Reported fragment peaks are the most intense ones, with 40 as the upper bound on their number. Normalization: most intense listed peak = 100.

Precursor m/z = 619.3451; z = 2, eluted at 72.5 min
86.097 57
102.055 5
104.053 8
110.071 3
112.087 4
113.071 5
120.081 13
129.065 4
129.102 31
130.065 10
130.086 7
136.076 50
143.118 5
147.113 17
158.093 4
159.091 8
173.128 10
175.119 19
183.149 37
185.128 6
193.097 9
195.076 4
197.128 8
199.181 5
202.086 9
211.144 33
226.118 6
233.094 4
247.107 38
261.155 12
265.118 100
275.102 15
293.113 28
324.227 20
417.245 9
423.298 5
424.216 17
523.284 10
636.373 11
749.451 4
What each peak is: 147.11 y1 +K, 261.16 y2 +N, 424.22 y3 +Y, 523.28 y4 +V, 636.37 y5 +L, 749.45 y6 +L, 293.11 b2 +EY, 129.10 y1-H2O, 130.09 y1-NH3, 275.10 b2-H2O, 102.06 a1, 265.12 a2, 183.15 int. PL-CO, 197.13 int. VP, 211.14 int. PL, 324.23 int. PLL, 423.30 int. VPLL, 86.10 Imm-L/I, 136.08 Imm-Y
Call: EYVPLLVYNK
Conf.: almost certain, 99%
Modifications: none
Backbone bonds with an ion: 7 of 9
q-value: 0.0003
Source protein: Phosphopentomutase (deoB, A0A0B6AKT0)
Protein positions: 343-352
Order not fixed by the main ion series: E1-Y2, V3-P4

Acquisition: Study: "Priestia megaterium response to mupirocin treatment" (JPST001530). The specimen is from Priestia megaterium NBRC 15308 = ATCC 14581. Conditions of this sample: strain: NBRC 15308 (ATCC 14581). Digestion protease: trypsin. Spectrometer: Q Exactive.